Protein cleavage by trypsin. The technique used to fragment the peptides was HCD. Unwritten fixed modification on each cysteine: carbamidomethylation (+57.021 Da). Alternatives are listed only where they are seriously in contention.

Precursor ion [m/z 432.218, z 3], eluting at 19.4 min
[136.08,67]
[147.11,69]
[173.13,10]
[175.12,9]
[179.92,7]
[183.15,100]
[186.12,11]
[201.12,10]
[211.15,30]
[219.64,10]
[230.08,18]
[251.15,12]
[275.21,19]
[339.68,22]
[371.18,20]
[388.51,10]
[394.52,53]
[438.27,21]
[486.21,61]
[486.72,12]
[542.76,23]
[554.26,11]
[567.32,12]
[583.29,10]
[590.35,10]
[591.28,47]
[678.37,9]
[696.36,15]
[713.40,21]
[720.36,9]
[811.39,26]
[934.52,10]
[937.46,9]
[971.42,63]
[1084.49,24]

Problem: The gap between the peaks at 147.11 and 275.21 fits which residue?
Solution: The observed gap, 128.10, agrees with the residue mass of lysine (K), 128.09.

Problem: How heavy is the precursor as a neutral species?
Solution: The value is 1293.632 Da, the product of (m/z − 1.00728) and 3.

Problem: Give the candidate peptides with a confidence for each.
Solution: LPLCDEEYKK
Posterior probability: 99%

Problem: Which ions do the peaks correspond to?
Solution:
136.08: imm Y
147.11: y1
183.15: a2
211.15: b2
219.64: y3^2
275.21: y2
339.68: y5-18^2
371.18: int. PLC
394.52: y9^3
438.27: y3
486.21: y7^2
542.76: y8^2
567.32: y4
591.28: y9^2
696.36: y5
811.39: y6
971.42: y7
1084.49: y8